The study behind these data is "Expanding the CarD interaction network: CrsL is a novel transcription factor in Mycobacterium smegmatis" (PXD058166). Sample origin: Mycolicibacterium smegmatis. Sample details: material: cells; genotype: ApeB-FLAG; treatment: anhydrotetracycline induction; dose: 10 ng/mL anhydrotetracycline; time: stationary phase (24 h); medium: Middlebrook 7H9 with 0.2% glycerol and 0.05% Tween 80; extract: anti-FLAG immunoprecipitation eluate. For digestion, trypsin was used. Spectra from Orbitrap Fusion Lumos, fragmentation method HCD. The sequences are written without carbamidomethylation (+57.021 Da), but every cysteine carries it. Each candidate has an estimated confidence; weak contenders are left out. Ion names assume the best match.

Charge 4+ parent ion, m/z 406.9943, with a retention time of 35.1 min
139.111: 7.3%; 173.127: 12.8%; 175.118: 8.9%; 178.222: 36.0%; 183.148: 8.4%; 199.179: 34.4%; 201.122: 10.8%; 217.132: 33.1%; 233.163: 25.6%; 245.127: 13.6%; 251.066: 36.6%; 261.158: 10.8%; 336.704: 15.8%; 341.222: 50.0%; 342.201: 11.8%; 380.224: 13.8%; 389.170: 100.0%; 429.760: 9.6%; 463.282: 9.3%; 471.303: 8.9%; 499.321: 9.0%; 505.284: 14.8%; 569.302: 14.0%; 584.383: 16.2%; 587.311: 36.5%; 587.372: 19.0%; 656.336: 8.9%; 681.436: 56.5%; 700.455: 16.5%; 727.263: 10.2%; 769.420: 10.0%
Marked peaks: y1 175.118, y4 471.303, y5 584.383, y6 681.436, y6^2 341.222, y8^2 463.282, b2 201.122, b5 587.311, b5-H2O 569.302, a2 173.127
Putative peptide: SIRETLPFPLAKPR
Probability: 99%
Precursor mass error: +1.2 ppm
Source protein: Lysylphosphatidylglycerol biosynthesis bifunctional protein LysX (lysX, A0QYV1)
Protein's organism: Mycolicibacterium smegmatis
Precursor neutral mass: 1623.948 Da
Order not fixed by the main ion series: S1-I2, R3-T5, P7-F8, A11-P13